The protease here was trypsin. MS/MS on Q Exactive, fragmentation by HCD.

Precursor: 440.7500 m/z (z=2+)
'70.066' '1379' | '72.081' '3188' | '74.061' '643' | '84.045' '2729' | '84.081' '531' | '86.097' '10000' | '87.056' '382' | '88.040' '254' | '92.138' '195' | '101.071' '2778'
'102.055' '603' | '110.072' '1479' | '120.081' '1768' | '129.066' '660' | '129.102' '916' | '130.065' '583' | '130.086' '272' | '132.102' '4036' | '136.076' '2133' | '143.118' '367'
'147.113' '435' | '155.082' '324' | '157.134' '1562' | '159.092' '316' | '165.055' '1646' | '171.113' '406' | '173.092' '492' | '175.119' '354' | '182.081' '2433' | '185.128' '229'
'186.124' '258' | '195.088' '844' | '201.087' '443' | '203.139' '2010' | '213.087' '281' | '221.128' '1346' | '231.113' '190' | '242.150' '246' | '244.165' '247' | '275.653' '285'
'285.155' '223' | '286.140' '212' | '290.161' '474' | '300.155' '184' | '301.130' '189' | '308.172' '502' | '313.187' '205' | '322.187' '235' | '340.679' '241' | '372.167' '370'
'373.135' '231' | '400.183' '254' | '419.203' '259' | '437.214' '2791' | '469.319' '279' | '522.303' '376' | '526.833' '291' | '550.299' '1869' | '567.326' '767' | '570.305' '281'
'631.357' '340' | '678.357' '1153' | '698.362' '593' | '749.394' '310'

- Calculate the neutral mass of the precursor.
  879.485 Da, which is the difference m/z − 1.00728 multiplied by 2.

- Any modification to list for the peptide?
  No.

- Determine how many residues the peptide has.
  8 amino acid residues.

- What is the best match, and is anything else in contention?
  HGLELQAL (high, 99%)

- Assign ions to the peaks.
  84.045: imm E-H2O | 86.097: imm L/I | 101.071: imm Q | 102.055: imm E | 110.072: imm H | 132.102: y_1 | 143.118: int. GL-CO | 171.113: int. GL | 185.128: y_2-H2O | 195.088: b_2 | 203.139: y_2 | 242.150: int. LQ | 275.653: b_5^2 | 290.161: b_3-H2O | 300.155: int. GLE | 308.172: b_3 | 313.187: y_3-H2O | 419.203: b_4-H2O | 437.214: b_4 | 522.303: a_5 | 550.299: b_5 | 678.357: b_6 | 749.394: b_7